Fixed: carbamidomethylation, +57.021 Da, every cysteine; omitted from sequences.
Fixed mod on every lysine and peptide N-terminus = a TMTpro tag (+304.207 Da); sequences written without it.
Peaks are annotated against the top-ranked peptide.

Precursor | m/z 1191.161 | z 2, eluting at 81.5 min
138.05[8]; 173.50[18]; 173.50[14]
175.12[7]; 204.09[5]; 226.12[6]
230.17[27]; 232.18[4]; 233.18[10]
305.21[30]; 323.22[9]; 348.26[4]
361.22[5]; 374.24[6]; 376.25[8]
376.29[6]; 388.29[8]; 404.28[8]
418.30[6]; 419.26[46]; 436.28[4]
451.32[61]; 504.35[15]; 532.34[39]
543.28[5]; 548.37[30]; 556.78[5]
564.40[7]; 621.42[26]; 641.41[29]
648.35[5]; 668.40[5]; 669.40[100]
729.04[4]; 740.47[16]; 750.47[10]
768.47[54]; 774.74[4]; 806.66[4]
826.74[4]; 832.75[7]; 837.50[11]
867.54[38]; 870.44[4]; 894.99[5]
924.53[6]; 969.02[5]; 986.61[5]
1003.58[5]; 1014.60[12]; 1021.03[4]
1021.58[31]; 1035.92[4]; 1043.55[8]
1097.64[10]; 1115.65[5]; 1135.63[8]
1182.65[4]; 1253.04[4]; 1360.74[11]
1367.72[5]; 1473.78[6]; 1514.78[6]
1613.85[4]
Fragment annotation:
669.40 b3
451.32 y1
768.47 b4
419.26 b1
532.34 b2
867.54 b5
1021.58 y7
305.21 whole tag
641.41 a3
621.42 y3
740.47 a4
504.35 a2
1014.60 b6
837.50 y5
1360.74 b9
750.47 y4
1097.64 b7-H2O
1135.63 y8
564.40 y2
1514.78 y11
924.53 y6
1003.58 y7-H2O
1115.65 b7
1367.72 y10
986.61 a6
1182.65 p-NH3^2
1613.85 y12
Proposed sequence: NLHVVFTMNPSSEGLK
Confidence in the match: very high
Other possibilities: -
PTMs: only the fixed ones
Elemental formula: C94[13C]14H175N23[15N]4O30S
Theoretical neutral mass: 2380.3070 Da
Intensity explained: 68%

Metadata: Species of origin: Rattus norvegicus. Cleaved with trypsin. Instrument and fragmentation method: Orbitrap Fusion, HCD.